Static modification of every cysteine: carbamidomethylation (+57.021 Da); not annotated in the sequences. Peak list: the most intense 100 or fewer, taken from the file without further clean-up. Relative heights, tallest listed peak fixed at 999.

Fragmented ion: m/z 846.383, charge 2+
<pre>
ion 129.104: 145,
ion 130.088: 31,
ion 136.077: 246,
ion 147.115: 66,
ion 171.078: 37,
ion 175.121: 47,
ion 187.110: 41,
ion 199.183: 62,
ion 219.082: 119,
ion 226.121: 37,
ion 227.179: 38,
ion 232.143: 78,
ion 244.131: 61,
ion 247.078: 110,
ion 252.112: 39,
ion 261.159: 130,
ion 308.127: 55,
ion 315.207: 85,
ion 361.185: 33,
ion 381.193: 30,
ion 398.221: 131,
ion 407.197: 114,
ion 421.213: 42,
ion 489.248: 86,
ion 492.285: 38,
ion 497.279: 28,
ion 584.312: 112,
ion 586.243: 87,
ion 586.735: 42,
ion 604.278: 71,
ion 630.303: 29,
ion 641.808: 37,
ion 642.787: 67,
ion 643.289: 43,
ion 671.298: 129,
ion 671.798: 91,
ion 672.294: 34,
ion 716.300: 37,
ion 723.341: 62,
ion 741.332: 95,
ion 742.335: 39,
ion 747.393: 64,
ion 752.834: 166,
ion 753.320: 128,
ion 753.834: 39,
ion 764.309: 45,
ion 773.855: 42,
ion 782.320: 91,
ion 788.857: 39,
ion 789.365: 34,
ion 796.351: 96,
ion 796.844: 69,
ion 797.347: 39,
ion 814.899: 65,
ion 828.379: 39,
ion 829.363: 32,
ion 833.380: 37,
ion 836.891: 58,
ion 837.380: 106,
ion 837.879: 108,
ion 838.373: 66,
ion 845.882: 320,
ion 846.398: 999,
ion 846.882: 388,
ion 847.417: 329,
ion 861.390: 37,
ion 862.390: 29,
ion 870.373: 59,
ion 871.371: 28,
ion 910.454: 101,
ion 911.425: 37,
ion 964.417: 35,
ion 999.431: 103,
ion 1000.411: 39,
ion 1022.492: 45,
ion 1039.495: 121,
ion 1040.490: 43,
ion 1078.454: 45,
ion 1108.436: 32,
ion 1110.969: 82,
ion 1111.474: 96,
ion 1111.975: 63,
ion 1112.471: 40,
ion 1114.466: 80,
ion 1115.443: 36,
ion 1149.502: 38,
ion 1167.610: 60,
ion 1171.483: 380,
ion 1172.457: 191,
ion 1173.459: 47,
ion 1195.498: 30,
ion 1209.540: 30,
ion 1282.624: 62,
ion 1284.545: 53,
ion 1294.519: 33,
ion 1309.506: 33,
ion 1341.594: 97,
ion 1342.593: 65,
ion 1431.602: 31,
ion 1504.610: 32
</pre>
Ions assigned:
* 147.115 = y1 +K
* 261.159 = y2 +N
* 398.221 = y3 +H
* 497.279 = y4 +V
* 584.312 = y5 +S
* 747.393 = y6 +Y
* 910.454 = y7 +Y
* 1039.495 = y8 +E
* 1167.610 = y9 +K
* 1282.624 = y10 +D
* 641.808 = y10++
* 723.341 = y11++ +Y
* 788.857 = y12++ +M
* 247.078 = b2 +DM
* 782.320 = b6
* 1108.436 = b8 +YY
* 1294.519 = b10 +SV
* 1431.602 = b11 +H
* 716.300 = b11++
* 129.104 = y1-H2O
* 130.088 = y1-NH3
* 244.131 = y2-NH3
* 381.193 = y3-NH3
* 764.309 = b12-H2O++
* 219.082 = a2
* 837.380 = parent-H2O++
* 407.197 = YDK internal
* 421.213 = KEY internal
* 136.077 = immonium Y
* 789.365 = y12++ iso1
* 837.879 = parent-H2O++ iso1
* 838.373 = parent-H2O++ iso2
Leading candidate: DMYDKEYYSVHNK (firm)
Mods: none | Elemental formula: C75H106N18O25S | Backbone bonds with an ion: 12 of 12 | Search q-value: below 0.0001 | Source protein: Hepatocyte growth factor receptor (MET, P08581) | Position in protein: 1228-1240 | Neutral mass: 1690.751 Da | Order not fixed by the main ion series: none

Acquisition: The sample analysed here came from Homo sapiens. Human proximal tubular HK-2 cells were exposed to sodium oxalate (with sodium selenite also studied) to investigate oxalate-induced injury and ferroptosis by label-free proteomics. These runs hold untreated HK-2 cells and sodium oxalate-treated cells, three replicates each. The protease used was trypsin. MS instrument: Q Exactive | fragmentation: HCD.